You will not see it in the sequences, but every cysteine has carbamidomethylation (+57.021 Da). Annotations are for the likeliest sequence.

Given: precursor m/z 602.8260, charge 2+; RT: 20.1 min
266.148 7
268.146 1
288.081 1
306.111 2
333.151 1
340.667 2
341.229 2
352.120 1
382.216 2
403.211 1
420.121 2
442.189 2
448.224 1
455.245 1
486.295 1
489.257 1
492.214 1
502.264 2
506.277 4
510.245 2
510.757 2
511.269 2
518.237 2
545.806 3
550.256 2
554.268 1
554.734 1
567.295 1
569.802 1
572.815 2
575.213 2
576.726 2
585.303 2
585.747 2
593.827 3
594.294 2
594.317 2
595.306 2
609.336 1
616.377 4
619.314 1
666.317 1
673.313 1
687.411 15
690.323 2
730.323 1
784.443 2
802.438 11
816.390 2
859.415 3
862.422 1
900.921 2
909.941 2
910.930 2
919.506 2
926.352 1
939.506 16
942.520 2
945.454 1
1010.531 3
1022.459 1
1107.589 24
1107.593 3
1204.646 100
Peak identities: 616.377 -> y5, 687.411 -> y6 +A, 802.438 -> y7 +D, 939.506 -> y8 +H, 1010.531 -> y9 +A, 1107.589 -> y10 +P, 266.148 -> b3 +PPA, 403.211 -> b4 +H, 518.237 -> b5 +D, 690.323 -> b7 +AT, 784.443 -> y7-H2O, 593.827 -> precursor-H2O²⁺, 594.317 -> precursor-NH3²⁺, 1204.646 -> precursor
Leading candidate: PPAHDATLVQR - confident
Modified residues: none | Molecular formula: C52H85N17O16 | Precursor error: +1.2 ppm | Cleavages seen: 7 of 10 | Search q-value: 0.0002 | Protein match: AtzE family amidohydrolase (CCNA_02696, A0A0H3CAH9) | Residues: 99-109 | Organism: Caulobacter vibrioides | Precursor neutral mass: 1203.637 Da | Termini: one end was not made by the enzyme

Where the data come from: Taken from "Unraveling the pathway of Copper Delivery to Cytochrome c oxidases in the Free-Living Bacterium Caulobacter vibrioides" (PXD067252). Species of origin: Caulobacter vibrioides NA1000. Sample conditions: strain: NA1000; material: whole cells. Proteins were subjected to digestion with trypsin. Data were collected on timsTOF Pro.